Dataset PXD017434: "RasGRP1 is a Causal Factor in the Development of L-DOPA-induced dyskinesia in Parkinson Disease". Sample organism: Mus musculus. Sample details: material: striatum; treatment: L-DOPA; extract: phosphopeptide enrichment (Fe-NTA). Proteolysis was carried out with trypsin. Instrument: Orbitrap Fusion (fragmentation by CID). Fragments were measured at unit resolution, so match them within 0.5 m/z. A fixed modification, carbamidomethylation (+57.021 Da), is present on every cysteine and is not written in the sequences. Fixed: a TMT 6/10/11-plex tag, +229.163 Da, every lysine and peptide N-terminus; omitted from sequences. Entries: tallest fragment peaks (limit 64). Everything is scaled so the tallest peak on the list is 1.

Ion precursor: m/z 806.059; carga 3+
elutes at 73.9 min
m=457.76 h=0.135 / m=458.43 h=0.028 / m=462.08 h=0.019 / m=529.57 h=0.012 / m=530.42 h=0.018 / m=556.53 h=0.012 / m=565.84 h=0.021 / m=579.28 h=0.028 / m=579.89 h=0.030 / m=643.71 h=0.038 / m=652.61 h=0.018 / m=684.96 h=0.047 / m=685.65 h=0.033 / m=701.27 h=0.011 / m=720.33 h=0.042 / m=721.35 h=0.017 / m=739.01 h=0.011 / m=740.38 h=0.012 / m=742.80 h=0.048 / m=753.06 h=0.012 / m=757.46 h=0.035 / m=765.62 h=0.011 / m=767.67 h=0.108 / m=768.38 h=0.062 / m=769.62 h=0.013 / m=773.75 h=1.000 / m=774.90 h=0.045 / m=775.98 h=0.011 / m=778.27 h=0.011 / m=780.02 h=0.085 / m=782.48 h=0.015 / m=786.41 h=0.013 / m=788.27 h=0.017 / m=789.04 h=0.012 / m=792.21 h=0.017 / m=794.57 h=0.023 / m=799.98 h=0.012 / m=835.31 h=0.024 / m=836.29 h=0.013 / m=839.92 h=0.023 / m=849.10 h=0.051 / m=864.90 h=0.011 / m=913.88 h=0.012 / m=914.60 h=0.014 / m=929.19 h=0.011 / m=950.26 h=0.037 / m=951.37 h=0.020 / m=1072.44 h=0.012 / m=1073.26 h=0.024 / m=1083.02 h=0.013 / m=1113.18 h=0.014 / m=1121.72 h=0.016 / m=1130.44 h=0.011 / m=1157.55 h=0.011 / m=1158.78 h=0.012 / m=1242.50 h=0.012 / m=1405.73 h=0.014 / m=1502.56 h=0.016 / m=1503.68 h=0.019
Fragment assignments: 457.76: b4(2+); 579.28: b7(2+); 643.71: b8(2+); 684.96: b9-98(2+); 720.33: y6; 721.35: y6 isotope; 773.75: prec-98(3+); 835.31: y7; 836.29: y7 isotope; 839.92: b11-18(2+); 849.10: b11(2+); 950.26: y8; 951.37: y8 isotope
Plausible peptides:
* KIVDSGVQT[+79.9663]DDEETADR: almost certain
Calculated monoisotopic mass: 2415.1572 Da
Matched intensity: 60%
Species: Mus musculus
Neutral mass: 2415.155 Da
Stretches of unproven order: K1-D4, S5-V7, E12-R17